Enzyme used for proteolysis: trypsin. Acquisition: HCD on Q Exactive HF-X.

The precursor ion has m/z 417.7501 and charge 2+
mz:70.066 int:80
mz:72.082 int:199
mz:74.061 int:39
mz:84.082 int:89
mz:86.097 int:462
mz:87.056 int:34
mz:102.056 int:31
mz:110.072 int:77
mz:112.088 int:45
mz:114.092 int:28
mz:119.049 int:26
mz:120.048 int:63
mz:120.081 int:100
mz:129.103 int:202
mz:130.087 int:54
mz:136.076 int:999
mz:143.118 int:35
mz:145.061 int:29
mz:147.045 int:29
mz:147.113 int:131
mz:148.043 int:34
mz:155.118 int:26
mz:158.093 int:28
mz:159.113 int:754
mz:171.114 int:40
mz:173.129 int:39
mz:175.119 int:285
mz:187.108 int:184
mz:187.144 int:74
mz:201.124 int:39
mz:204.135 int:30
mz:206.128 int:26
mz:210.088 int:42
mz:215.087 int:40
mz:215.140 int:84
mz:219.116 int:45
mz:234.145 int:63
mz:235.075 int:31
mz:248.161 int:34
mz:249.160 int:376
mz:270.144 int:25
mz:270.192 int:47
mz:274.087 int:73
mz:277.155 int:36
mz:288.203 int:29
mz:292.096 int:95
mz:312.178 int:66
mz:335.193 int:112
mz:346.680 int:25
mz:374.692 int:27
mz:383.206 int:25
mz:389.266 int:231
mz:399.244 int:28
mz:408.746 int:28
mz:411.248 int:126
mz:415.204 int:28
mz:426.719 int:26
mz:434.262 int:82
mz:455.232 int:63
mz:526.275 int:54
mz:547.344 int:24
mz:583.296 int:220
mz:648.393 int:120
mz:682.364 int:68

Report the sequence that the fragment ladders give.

The precursor ion (m/z 417.7501, charge 2+) has a neutral mass of 833.486 Da.

The y series goes from the C-terminus, and its starting value is water plus a proton (19.018):
y1 147.113: +128.095 = K
y2 234.145: +87.032 = S
y3 335.193: +101.048 = T
y4 434.262: +99.069 = V
y5 547.344: +113.082 = L/I
y6 648.393: +101.049 = T
Gap from the last y ion to MH+: 186.10 = a mass that would fit S + V

Combined: (186.10 Da)TLVTSK. These steps give only the mass of each gap. Read L as L or I.

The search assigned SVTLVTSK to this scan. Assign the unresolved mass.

SV accounts for the 186.10 gap (calc. 186.100).
The peptide's calculated mass is 833.486 Da.

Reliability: 99%
Labelled peaks: 159.113: a2, 86.097: imm(L/I), 129.103: y1-18, 72.082: imm(V), 187.108: b2, 147.113: y1, 648.393: y6, 335.193: y3, 84.082: imm(K-17), 434.262: y4, 234.145: y2, 130.087: y1-17, 74.061: imm(T), 408.746: prec-18(2+), 270.144: b3-18, 547.344: y5
Another precursor seems to contribute: YIGSM[+15.9949]VGDVHR, charge 3, m/z 417.20; its peaks: 175.119: y1, 277.155: b2, 312.178: y2, 411.248: y3, 526.275: y4, 583.296: y5, 682.364: y6